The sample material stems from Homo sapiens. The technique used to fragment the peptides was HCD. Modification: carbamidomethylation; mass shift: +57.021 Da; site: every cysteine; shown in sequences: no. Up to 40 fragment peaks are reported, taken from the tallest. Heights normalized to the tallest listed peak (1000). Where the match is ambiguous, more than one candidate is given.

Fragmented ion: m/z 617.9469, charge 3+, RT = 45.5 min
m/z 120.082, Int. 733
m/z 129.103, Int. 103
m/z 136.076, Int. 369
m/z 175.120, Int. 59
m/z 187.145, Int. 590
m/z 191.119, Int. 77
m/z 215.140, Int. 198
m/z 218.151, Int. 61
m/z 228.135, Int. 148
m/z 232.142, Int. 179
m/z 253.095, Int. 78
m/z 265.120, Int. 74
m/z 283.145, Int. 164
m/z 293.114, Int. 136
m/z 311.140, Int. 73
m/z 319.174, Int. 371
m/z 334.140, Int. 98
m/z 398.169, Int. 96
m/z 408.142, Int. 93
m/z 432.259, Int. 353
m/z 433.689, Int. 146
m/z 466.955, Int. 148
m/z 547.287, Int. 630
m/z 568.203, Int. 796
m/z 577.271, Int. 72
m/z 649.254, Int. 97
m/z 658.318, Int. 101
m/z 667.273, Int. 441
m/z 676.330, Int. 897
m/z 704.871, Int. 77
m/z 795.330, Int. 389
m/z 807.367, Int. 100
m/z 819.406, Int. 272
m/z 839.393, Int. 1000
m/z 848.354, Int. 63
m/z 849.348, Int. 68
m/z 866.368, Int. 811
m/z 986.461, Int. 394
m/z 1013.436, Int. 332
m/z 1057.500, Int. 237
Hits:
- HDEGEVQAFYEDLSGR (99%)
Elemental formula: C79H114N22O30; Precursor error: +6.3 ppm; Share of listed intensity explained: 84%; Cleavages seen: 12 of 15; Protein: Protein Aster-B (GRAMD1B, Q3KR37); Taxon: Homo sapiens
What each peak is: 175.120 [y(1)]; 232.142 [y(2)]; 319.174 [y(3)]; 432.259 [y(4)]; 547.287 [y(5)]; 676.330 [y(6)]; 839.393 [y(7)]; 986.461 [y(8)]; 1057.500 [y(9)]; 253.095 [b(2)]; 568.203 [b(5)]; 667.273 [b(6)]; 334.140 [b(6)²⁺]; 795.330 [b(7)]; 398.169 [b(7)²⁺]; 866.368 [b(8)]; 433.689 [b(8)²⁺]; 1013.436 [b(9)]; 658.318 [y(6)-H2O]; 848.354 [b(8)-H2O]; 849.348 [b(8)-NH3]; 228.135 [VQ internal]; 265.120 [YE-CO internal]; 283.145 [FY-CO internal]; 293.114 [YE internal]; 311.140 [FY internal]; 408.142 [YED internal]; 120.082 [imm. F]; 136.076 [imm. Y]